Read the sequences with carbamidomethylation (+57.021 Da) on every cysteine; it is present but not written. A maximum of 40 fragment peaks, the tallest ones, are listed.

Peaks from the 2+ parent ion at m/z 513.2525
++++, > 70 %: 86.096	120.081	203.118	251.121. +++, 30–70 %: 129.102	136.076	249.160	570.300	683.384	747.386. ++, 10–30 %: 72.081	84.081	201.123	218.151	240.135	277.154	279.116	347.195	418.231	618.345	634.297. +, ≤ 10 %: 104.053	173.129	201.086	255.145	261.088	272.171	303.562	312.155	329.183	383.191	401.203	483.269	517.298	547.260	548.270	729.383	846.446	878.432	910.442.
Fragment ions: V immonium = 72.081; K-NH3 immonium = 84.081; M immonium = 104.053; F immonium = 120.081; y2-NH3+ = 201.123; y2+ = 218.151; a2+ = 251.121; b2+ = 279.116; y3-H2O+ = 329.183; y3+ = 347.195; y4-NH3+ = 401.203; y4+ = 418.231; y5+ = 517.298; y6+ = 618.345; y7-H2O+ = 729.383; y7+ = 747.386; y8+ = 878.432
Peptide: FMETVAEKA (high)
Mods: none
Elemental formula: C45H72N10O15S
Precursor error: +0.5 ppm
Explained intensity: 38%
Bond coverage: 7 of 8
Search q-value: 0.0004
Order not shown by the fragments: K8-A9

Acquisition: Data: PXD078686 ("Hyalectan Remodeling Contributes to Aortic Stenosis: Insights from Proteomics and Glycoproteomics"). Taxonomy: Homo sapiens. Sample details: material: aortic valve leaflet; extract: 4 M guanidine hydrochloride extract (core matrisome), deglycosylated. Digestion enzyme: trypsin. The instrument in this experiment was Q Exactive HF; ions were fragmented by HCD.